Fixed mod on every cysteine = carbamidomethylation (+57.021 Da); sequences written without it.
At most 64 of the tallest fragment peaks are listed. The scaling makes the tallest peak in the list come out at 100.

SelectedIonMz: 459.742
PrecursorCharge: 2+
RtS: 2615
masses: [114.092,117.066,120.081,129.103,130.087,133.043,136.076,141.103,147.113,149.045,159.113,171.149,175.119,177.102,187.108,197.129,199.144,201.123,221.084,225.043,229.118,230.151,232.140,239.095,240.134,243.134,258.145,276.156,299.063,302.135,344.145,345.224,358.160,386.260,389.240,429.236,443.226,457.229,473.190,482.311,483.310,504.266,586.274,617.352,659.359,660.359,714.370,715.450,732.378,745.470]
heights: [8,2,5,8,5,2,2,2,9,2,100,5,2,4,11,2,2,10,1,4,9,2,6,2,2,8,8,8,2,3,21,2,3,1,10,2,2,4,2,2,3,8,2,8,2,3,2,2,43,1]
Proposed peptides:
  SVDLDLEK (good, 95%)
Modified residues: none | Calculated mass: 917.4706 Da | Explained intensity: 78% | Bond coverage: 6 of 7 | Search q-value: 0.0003 | Protein match: DUF6398 domain-containing protein (CD630_22580, Q185D3) | Residues: 129-136 | Precursor neutral mass: 917.469 Da
Assigned peaks:
159.113,a(2)
732.378,y(6)
344.145,int. DLD
187.108,b(2)
201.123,int. DL-CO
389.240,y(3)
229.118,int. DL
147.113,y(1)
276.156,y(2)
504.266,y(4)
258.145,y(2)-H2O
129.103,y(1)-H2O
617.352,y(5)
243.134,int. LE
130.087,y(1)-NH3
457.229,int. DLDL
302.135,b(3)
358.160,int. DLE
714.370,y(6)-H2O

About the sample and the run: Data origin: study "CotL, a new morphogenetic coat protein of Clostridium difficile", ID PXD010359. The sample material stems from Clostridioides difficile 630. Conditions of this sample: strain: 630; material: spores; extract: total spore proteins, urea 8 M. Proteolysis was carried out with trypsin. Recorded with HCD fragmentation (instrument: Q Exactive HF).